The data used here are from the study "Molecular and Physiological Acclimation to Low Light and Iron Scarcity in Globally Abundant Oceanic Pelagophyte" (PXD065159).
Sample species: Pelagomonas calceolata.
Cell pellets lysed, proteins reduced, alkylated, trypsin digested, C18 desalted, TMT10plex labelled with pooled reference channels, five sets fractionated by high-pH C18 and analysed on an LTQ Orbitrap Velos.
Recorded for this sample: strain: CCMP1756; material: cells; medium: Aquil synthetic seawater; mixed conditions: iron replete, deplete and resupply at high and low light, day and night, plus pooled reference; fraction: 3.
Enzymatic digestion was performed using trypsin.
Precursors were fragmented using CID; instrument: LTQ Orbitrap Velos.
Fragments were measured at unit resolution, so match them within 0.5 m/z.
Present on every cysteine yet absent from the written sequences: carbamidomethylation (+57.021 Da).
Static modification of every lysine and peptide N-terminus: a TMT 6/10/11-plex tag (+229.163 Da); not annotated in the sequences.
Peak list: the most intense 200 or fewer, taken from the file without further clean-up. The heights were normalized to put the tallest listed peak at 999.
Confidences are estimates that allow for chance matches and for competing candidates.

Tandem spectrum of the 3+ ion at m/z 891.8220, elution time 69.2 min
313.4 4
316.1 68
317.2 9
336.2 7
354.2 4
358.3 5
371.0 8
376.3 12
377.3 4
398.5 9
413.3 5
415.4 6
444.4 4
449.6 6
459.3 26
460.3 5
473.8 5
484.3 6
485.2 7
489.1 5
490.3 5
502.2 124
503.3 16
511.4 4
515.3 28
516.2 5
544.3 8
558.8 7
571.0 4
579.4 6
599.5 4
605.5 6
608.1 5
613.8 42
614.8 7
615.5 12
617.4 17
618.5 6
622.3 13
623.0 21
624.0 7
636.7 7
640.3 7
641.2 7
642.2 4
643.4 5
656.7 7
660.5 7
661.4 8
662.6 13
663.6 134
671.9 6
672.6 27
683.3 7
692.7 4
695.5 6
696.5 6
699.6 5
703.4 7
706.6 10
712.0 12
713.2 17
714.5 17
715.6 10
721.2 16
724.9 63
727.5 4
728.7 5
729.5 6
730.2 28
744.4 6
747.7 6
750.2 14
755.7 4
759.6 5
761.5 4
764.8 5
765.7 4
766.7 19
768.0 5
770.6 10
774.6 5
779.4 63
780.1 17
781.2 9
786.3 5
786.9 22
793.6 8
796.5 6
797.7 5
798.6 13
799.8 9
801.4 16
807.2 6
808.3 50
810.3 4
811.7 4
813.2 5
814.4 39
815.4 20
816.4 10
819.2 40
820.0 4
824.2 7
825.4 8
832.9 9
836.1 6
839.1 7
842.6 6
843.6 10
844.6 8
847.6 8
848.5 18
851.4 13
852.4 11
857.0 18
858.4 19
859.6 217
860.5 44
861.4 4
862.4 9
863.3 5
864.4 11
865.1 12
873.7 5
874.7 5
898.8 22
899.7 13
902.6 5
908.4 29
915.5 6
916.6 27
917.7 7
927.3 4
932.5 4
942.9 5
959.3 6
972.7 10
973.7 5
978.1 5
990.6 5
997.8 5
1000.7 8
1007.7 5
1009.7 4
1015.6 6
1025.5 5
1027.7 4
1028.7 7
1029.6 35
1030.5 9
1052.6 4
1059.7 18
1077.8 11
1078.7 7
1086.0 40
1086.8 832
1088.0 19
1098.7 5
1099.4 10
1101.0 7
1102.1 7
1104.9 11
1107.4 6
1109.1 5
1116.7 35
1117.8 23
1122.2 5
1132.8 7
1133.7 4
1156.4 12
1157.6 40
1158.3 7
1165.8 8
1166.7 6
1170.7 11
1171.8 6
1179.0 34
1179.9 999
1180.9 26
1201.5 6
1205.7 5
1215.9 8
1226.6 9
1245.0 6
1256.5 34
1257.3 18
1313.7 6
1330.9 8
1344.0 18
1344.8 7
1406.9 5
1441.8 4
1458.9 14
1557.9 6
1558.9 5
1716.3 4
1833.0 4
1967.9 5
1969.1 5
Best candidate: QTPSASDLQSVDVGSLKWPSL - 0.99
Mods: only the fixed ones
Chemical formula: C113[13C]8H195N27[15N]2O38
Precursor error: +0.6 ppm
Intensity explained: 62%
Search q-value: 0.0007
Protein: Uncharacterized protein (PECAL_3P05080, A0A8J2WVZ0)
Taxon: Pelagomonas calceolata
Precursor neutral mass: 2672.444 Da
Stretches of unproven order: Q1-T2, P3-D7, D12-V13, G14-L16, P19-L21
Identified fragments:
m/z 316.1: y3
m/z 459.3: b2
m/z 460.3: b2 isotope
m/z 502.2: y4
m/z 503.3: y4 isotope
m/z 515.3: b8^2+
m/z 613.8: b10-H2O^2+
m/z 623.0: b10^2+
m/z 663.6: b11-H2O^2+
m/z 672.6: b11^2+
m/z 779.4: b13^2+
m/z 859.6: y5
m/z 860.5: y5 isotope
m/z 916.6: b7
m/z 917.7: b7 isotope
m/z 1029.6: b8
m/z 1030.5: b8 isotope
m/z 1086.8: b17^2+
m/z 1116.7: y8
m/z 1117.8: y8 isotope
m/z 1157.6: b9
m/z 1179.9: b18^2+